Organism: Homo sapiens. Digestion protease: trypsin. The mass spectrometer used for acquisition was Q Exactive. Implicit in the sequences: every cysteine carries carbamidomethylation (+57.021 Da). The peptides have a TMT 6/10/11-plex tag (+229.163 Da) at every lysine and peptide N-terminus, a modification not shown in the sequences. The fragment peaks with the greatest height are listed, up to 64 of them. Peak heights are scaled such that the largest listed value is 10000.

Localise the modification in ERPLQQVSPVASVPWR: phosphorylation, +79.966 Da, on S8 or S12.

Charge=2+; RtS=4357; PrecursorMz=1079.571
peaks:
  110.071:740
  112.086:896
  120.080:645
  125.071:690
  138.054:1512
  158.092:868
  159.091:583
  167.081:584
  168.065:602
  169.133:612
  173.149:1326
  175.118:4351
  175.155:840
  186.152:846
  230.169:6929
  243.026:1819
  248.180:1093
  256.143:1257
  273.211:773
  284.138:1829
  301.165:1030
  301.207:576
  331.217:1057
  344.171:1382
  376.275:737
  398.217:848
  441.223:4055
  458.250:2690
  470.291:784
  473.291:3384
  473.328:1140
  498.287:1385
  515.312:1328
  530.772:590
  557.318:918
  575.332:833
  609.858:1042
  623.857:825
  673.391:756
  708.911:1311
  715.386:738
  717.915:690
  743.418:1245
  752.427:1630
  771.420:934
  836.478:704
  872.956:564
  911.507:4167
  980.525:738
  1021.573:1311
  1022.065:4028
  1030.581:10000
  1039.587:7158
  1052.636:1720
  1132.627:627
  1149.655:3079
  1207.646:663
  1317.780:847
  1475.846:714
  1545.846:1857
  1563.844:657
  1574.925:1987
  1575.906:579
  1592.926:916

S8 is the site: ERPLQQVS[+79.9663]PVASVPWR. S8, not S12, is consistent with y6 at 715.386 and y8 at 911.507.

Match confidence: 99%
Ions assigned: p-H3PO4 2+ 1030.581 | intact tag 230.169 | y1 175.118 | y8 911.507 | y3-NH3 441.223 | b8-H3PO4 1149.655 | y3 458.250 | y14-H3PO4 1545.846 | int(PW) 284.138 | b12-H3PO4 2+ 752.427 | b2-NH3 498.287 | y2-NH3 344.171 | b2 515.312 | b11-H3PO4 2+ 708.911 | int(PW-CO) 256.143 | a1 331.217 | y4 557.318 | Imm-R-NH3 112.086 | y1-NH3 158.092 | b8-H3PO4 2+ 575.332 | b9-H3PO4 2+ 623.857 | b10-H3PO4 2+ 673.391 | y6 715.386 | y9-H3PO4 980.525 | b5-NH3 836.478 | y11-H3PO4 1207.646 | Imm-W 159.091